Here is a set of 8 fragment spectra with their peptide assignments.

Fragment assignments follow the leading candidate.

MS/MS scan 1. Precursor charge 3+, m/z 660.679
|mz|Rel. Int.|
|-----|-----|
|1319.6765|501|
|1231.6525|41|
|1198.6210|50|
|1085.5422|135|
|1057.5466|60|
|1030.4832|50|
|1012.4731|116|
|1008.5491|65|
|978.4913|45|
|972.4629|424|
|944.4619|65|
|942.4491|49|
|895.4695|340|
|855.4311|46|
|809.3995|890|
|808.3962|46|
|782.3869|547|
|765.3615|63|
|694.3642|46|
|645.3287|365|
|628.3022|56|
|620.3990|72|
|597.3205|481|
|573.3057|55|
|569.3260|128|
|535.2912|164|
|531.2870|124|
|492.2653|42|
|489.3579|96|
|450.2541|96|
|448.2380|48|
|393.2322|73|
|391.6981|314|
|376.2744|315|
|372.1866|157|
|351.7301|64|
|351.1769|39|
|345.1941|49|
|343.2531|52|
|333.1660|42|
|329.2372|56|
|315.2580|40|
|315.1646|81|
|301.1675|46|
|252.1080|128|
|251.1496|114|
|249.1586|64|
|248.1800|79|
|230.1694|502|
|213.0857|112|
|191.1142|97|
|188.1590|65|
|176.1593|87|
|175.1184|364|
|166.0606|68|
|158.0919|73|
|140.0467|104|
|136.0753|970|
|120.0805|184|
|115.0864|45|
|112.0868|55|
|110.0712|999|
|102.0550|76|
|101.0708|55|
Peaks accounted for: immonium Q = 101.0708, immonium E = 102.0550, immonium H = 110.0712, immonium R-NH3 = 112.0868, immonium F = 120.0805, immonium Y = 136.0753, y1-NH3 = 158.0919, y1 = 175.1184, internal-PD = 213.0857, tag ion = 230.1694, internal-IH = 251.1496, internal-HN = 252.1080, internal-HNV = 351.1769, y6^2 = 391.6981, b1 = 393.2322, y7^2 = 448.2380, b2 = 450.2541, y4 = 531.2870, a3 = 569.3260, b3 = 597.3205, y5-NH3 = 628.3022, y5 = 645.3287, y6-NH3 = 765.3615, y6 = 782.3869, b5 = 809.3995, y7 = 895.4695, a6 = 944.4619, b6 = 972.4629, y8 = 1008.5491, a7 = 1057.5466, b7 = 1085.5422, b8 = 1198.6210
Proposed peptide: [TMT6plex]-YGFPDYIIHNVQER - very high

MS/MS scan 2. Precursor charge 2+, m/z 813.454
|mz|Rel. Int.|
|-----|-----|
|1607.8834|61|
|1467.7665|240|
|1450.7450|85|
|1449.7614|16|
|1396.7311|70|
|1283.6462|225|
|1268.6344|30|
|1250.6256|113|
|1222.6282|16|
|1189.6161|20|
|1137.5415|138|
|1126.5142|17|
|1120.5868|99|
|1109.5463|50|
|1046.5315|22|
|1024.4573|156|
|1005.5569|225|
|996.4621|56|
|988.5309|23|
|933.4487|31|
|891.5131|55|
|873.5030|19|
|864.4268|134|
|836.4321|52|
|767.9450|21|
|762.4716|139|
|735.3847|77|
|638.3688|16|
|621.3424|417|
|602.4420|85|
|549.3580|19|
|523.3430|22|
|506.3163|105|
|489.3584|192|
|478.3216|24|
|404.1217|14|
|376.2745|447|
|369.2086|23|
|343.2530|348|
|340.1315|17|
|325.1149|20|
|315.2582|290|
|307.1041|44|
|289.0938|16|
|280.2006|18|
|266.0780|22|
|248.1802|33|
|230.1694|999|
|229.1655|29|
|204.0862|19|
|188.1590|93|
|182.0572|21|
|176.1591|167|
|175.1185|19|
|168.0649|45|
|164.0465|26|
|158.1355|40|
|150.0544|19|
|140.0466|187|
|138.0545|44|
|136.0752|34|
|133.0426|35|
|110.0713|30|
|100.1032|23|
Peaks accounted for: immonium C(cam) = 133.0426, immonium Y = 136.0752, tag ion = 230.1694, a1 = 315.2582, b1 = 343.2530, y1 = 376.2745, internal-NEC[Carbamidomethyl] = 404.1217, a2 = 478.3216, y2 = 489.3584, b2 = 506.3163, y3 = 602.4420, b3 = 621.3424, b4 = 735.3847, y4 = 762.4716, a5 = 836.4321, b5 = 864.4268, y5-H2O = 873.5030, y5 = 891.5131, y6-NH3 = 988.5309, a6 = 996.4621, y6 = 1005.5569, b6 = 1024.4573, a7 = 1109.5463, y7 = 1120.5868, b7 = 1137.5415, a8 = 1222.6282, b8 = 1250.6256, y8 = 1283.6462
Proposed peptide: [TMT6plex]-IYDNEC[Carbamidomethyl]LLK[TMT6plex] - very high

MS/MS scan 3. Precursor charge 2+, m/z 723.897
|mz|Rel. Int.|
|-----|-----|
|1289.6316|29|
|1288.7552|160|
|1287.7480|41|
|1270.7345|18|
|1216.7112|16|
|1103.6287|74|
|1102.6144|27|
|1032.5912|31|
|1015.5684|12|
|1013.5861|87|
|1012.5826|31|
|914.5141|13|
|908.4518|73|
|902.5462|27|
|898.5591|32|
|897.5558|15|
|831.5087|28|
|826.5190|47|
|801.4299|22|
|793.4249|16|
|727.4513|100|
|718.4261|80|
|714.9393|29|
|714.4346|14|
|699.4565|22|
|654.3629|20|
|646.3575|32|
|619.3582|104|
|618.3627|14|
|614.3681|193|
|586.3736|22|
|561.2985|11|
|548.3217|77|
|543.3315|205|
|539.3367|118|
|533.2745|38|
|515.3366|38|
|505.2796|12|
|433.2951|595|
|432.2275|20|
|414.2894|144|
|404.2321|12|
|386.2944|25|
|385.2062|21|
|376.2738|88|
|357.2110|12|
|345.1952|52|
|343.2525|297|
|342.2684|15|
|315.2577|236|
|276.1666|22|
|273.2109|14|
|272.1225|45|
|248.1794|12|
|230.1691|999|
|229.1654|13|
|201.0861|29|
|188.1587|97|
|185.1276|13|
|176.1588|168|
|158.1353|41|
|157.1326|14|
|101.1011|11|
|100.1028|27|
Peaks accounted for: tag ion = 230.1691, b1 = 345.1952, y1 = 376.2738, a2 = 404.2321, b2 = 432.2275, a3 = 505.2796, b3 = 533.2745, y2 = 539.3367, a4 = 618.3627, b4 = 646.3575, y3 = 654.3629, b5 = 793.4249, y4 = 801.4299, b6 = 908.4518, y5 = 914.5141, y6 = 1015.5684
Proposed peptide: [TMT6plex]-DSTLFDYK[TMT6plex] - high

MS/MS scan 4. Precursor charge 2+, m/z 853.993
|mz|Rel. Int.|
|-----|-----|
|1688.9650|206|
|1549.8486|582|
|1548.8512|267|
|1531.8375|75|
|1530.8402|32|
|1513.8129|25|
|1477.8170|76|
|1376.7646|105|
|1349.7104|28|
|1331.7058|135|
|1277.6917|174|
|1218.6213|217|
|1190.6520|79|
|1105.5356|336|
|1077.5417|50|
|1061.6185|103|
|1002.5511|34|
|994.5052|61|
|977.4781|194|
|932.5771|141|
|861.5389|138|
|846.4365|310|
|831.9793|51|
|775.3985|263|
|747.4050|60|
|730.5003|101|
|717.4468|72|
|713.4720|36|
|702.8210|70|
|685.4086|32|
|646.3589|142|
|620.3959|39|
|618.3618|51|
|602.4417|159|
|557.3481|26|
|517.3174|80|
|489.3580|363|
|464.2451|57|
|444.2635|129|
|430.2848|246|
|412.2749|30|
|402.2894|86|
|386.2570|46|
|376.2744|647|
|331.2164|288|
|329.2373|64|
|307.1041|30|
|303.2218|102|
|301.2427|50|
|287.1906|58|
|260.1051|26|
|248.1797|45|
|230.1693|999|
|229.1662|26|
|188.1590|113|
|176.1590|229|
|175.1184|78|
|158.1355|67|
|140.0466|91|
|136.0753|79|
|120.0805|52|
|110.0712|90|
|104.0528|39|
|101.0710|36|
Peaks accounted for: immonium Q = 101.0710, immonium M = 104.0528, tag ion = 230.1693, internal-MQ = 260.1051, a1 = 303.2218, b1 = 331.2164, y1 = 376.2744, a2 = 402.2894, b2-H2O = 412.2749, b2 = 430.2848, y2 = 489.3580, b3 = 517.3174, y3 = 602.4417, a4 = 618.3618, b4 = 646.3589, y4-NH3 = 713.4720, y4 = 730.5003, a5 = 747.4050, b5 = 775.3985, b6 = 846.4365, y5 = 861.5389, y6 = 932.5771, b7 = 977.4781, y7 = 1061.6185, a8 = 1077.5417, b8 = 1105.5356, y8 = 1190.6520, b9 = 1218.6213, y9 = 1277.6917, b10 = 1331.7058, y10 = 1376.7646
Proposed peptide: [TMT6plex]-TVSEEAMQILK[TMT6plex] - very high

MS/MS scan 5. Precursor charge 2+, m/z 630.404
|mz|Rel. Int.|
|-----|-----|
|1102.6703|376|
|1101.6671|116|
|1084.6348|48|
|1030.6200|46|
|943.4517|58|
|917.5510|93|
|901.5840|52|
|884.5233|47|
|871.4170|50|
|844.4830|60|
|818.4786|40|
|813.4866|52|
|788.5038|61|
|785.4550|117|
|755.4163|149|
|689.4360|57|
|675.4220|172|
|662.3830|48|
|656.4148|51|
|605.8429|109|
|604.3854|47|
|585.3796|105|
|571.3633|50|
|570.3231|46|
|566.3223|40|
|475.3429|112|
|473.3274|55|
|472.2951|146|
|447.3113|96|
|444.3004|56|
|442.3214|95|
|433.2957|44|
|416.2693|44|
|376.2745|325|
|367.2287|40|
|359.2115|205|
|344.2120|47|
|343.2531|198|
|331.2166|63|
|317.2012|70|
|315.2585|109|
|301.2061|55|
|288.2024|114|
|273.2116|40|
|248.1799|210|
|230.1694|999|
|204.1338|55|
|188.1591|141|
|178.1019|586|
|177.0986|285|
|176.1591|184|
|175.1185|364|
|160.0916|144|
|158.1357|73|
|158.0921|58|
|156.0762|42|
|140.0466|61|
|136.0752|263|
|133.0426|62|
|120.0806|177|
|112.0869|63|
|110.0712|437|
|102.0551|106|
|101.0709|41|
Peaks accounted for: immonium E = 102.0551, tag ion = 230.1694, a1 = 331.2166, b1 = 359.2115, y1 = 376.2745, a2 = 444.3004, b2 = 472.2951, y2 = 475.3429, b3 = 585.3796, y3 = 604.3854, b4 = 656.4148, y4 = 675.4220, b5 = 785.4550, y5 = 788.5038, b6 = 884.5233, y6 = 901.5840
Proposed peptide: [TMT6plex]-ELIAEVK[TMT6plex] - high; [TMT6plex]-ELLAEVK[TMT6plex] - very low
Mass alone cannot separate the I and L versions.

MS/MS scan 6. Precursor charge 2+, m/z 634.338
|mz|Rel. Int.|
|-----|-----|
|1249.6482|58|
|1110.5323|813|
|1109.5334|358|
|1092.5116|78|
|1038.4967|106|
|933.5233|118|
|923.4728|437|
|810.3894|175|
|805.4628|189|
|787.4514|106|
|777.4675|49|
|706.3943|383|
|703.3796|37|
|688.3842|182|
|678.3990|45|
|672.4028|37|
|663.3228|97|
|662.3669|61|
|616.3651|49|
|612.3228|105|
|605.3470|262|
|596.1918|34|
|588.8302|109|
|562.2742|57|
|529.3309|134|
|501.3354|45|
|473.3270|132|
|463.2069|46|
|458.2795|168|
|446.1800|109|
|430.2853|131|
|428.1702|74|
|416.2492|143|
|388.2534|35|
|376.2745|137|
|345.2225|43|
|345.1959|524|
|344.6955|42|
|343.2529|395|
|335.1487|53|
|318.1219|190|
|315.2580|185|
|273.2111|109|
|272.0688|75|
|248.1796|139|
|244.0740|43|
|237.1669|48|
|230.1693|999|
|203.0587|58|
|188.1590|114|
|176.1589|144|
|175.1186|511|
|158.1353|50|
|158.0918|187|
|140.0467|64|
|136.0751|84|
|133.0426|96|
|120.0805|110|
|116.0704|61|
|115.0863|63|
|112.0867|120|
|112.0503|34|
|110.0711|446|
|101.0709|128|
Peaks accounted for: immonium Q = 101.0709, immonium R-NH3 = 112.0867, immonium F = 120.0805, immonium C(cam) = 133.0426, y1-NH3 = 158.0918, y1 = 175.1186, tag ion = 230.1693, y2-NH3 = 318.1219, y2 = 335.1487, b1 = 345.1959, a2 = 430.2853, y3-NH3 = 446.1800, b2 = 458.2795, y3 = 463.2069, y4 = 562.2742, b3 = 605.3470, y5 = 663.3228, a4 = 678.3990, b4-H2O = 688.3842, b4 = 706.3943, a5 = 777.4675, b5-H2O = 787.4514, b5 = 805.4628, y6 = 810.3894, y7 = 923.4728, b6 = 933.5233
Proposed peptide: [TMT6plex]-DIFTVQC[Carbamidomethyl]R - very high

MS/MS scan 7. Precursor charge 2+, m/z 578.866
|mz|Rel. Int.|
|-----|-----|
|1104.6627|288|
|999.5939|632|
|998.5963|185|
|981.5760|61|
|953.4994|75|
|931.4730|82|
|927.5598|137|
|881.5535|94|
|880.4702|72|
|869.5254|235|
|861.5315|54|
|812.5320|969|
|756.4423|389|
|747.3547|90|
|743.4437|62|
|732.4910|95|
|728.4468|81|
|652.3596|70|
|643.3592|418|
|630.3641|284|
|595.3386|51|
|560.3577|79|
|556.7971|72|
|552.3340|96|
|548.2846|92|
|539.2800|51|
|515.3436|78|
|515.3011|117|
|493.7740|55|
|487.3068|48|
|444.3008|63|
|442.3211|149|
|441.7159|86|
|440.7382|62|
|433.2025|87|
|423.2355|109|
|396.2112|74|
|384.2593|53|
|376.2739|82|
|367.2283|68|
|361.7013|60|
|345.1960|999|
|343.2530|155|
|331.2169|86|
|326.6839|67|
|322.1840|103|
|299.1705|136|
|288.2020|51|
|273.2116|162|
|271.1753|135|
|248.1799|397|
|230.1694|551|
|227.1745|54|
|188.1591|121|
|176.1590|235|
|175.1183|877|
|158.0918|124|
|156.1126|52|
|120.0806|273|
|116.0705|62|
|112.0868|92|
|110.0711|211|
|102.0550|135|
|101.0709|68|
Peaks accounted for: immonium Q = 101.0709, immonium R-NH3 = 112.0868, y1-NH3 = 158.0918, y1 = 175.1183, tag ion = 230.1694, y2-NH3 = 271.1753, y2 = 288.2020, internal-LQG = 299.1705, b1 = 345.1960, y3-NH3 = 384.2593, b4 = 643.3592, a5 = 728.4468, b5 = 756.4423, y7 = 812.5320, b6 = 869.5254
Proposed peptide: [TMT6plex]-DLQGLILR - high

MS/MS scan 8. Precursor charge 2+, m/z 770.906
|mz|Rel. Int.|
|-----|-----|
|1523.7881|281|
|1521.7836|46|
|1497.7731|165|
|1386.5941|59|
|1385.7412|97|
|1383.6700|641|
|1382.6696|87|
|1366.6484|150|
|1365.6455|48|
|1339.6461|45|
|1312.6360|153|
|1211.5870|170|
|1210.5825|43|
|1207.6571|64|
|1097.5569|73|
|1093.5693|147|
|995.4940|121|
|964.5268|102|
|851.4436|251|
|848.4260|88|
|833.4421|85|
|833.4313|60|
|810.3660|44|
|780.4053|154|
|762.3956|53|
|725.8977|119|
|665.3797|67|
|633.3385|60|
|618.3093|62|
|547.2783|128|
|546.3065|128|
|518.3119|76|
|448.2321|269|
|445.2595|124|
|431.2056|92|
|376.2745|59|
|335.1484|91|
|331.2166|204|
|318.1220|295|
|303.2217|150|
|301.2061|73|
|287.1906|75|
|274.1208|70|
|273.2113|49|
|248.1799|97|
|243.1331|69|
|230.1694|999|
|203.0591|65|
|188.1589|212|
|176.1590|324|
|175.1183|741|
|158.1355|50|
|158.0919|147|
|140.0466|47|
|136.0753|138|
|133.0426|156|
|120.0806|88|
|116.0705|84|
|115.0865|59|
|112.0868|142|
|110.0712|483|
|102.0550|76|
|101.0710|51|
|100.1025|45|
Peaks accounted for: immonium E = 102.0550, immonium R-NH3 = 112.0868, immonium F = 120.0806, immonium C(cam) = 133.0426, y1-NH3 = 158.0919, y1 = 175.1183, tag ion = 230.1694, a1 = 303.2217, y2-NH3 = 318.1220, b1 = 331.2166, y2 = 335.1484, y3-NH3 = 431.2056, b2 = 445.2595, y3 = 448.2321, a3 = 518.3119, b3 = 546.3065, b5 = 780.4053, b6-H2O = 833.4313, y7 = 848.4260, b6 = 851.4436, b7 = 964.5268, y8 = 995.4940, b8 = 1093.5693, y10 = 1210.5825
Proposed peptide: [TMT6plex]-TNTFSALELC[Carbamidomethyl]R - very high

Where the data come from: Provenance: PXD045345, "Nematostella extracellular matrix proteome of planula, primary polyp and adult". Derived from Nematostella vectensis. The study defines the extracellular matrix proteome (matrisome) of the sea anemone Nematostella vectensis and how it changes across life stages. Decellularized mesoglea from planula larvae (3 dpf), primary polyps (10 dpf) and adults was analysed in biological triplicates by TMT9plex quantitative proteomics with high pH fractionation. Cleaved with trypsin. The mass spectrometer was Q Exactive.